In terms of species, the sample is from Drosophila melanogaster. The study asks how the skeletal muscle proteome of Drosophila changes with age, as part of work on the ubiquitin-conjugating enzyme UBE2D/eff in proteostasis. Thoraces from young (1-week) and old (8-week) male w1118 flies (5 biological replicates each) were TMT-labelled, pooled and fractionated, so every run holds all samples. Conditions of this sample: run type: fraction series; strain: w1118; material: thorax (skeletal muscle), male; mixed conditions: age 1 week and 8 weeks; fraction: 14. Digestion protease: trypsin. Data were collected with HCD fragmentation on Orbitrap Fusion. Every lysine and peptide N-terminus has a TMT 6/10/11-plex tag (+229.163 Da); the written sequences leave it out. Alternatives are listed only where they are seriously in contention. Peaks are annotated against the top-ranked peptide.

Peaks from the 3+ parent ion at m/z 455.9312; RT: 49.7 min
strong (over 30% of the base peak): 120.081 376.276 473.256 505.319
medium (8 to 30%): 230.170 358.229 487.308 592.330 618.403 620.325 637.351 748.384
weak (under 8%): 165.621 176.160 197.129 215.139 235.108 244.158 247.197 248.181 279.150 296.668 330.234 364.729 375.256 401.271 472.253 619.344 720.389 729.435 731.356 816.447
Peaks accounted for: y1 = 376.276 | y2 = 505.319 | y3 = 618.403 | b1 = 358.229 | b2 = 473.256 | b3 = 620.325 | b4 = 748.384 | y2-H2O = 487.308 | y2-H2O 2+ = 244.158 | y4-NH3 = 729.435 | y4-H2O 2+ = 364.729 | b4-NH3 = 731.356 | a1 = 330.234 | a3 = 592.330 | a4 = 720.389 | Imm-F = 120.081 | whole tag = 230.170
Best match: QDFQLEK
Estimated confidence: very strong
Not ruled out: nothing close
Modified residues: only the fixed ones | Share of listed intensity explained: 90% | Backbone bonds with an ion: 6 of 6 | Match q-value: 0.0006 | Residues the ladder does not order: none